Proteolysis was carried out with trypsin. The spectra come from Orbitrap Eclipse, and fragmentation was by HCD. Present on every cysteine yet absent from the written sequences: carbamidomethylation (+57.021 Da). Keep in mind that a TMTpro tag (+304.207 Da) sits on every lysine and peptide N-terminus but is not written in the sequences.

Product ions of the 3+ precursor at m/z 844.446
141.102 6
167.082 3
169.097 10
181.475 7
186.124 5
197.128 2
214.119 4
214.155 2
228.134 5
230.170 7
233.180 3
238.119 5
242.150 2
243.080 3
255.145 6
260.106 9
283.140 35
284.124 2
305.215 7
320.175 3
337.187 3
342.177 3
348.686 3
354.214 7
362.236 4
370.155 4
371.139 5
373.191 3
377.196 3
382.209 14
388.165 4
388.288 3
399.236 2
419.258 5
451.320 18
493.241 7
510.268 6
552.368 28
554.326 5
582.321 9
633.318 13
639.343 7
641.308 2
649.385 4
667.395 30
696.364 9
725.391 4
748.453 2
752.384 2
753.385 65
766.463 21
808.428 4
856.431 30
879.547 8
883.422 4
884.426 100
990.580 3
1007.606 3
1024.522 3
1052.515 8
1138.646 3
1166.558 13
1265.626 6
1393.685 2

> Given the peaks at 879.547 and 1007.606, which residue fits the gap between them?
For a gap of 128.059, the match is glutamine (Q), with residue mass 128.059.

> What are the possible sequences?
GGYGGGMPANVQMQLVDTK - 99%

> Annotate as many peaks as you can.
internal PA-CO 141.102, internal PA 169.097, internal NV-CO 186.124, internal NV 214.119, internal QL-CO 214.155, internal VQ 228.134, internal QL 242.150, internal QM 260.106, internal PAN 283.140, intact tag 305.215, internal NVQ 342.177, b1 362.236, internal MQL 373.191, internal PANV 382.209, internal QMQ 388.165, b2 419.258, y1 451.320, internal PANVQ 510.268, y2 552.368, a3 554.326, b3 582.321, b4 639.343, internal PANVQM 641.308, y3-H2O 649.385, y3 667.395, b5 696.364, a6 725.391, y4-H2O 748.453, b6 753.385, y4 766.463, a7 856.431, y5 879.547, b7 884.426, y6-NH3 990.580, y6 1007.606, a9 1024.522, b9 1052.515, y7 1138.646, b10 1166.558, b11 1265.626, b12 1393.685

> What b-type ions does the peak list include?
b1, b2, b3, b4, b5, b6, b7, b9, b10, b11 and b12.

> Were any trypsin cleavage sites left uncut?
No site was missed.

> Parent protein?
CDC42 small effector protein 2 (CDC42SE2, Q9NRR3, Homo sapiens), residues 64 to 82.

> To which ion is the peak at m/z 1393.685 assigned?
The m/z 1393.685 peak is b12, meaning the first 12 residues (GGYGGGMPANVQ), charge 1+.